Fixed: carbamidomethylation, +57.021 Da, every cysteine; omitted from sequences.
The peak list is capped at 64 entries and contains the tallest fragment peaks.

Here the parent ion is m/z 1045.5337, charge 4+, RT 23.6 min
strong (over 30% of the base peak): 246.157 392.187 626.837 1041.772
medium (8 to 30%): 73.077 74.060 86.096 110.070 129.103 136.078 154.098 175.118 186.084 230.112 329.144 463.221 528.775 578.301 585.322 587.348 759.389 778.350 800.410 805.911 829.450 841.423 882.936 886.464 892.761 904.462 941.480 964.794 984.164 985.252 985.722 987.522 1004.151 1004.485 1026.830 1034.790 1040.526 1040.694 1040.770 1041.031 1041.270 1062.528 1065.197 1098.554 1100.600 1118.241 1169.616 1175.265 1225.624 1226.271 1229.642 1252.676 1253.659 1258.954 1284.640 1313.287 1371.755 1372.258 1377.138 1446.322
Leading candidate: IKYTHNEAVITQAEVEEVHQFTPFHEITGGNAIVEAR with an M+1 precursor, 0.90
Modified residues: none
Monoisotopic mass: 4177.0869 Da
Order not fixed by the main ion series: I1-V9, T11-V18, H19-T22, P23-H25, G30-A32, I33-E35
Annotation: 74.060 = imm T, 86.096 = imm L/I, 110.070 = imm H, 175.118 = y1, 246.157 = y2, 329.144 = internal QAE, 528.775 = b9^2, 585.322 = b10^2, 587.348 = y5, 626.837 = b11-18^2, 805.911 = y15^2, 829.450 = y8, 886.464 = y9, 987.522 = y10, 1026.830 = b26^3, 1040.770 = prec-18^4, 1062.528 = y19^2, 1100.600 = y11, 1169.616 = b10, 1229.642 = y12, 1252.676 = b11-18, 1253.659 = b11-17, 1284.640 = b22^2

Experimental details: The protease used was trypsin. Fragmentation mode: CID.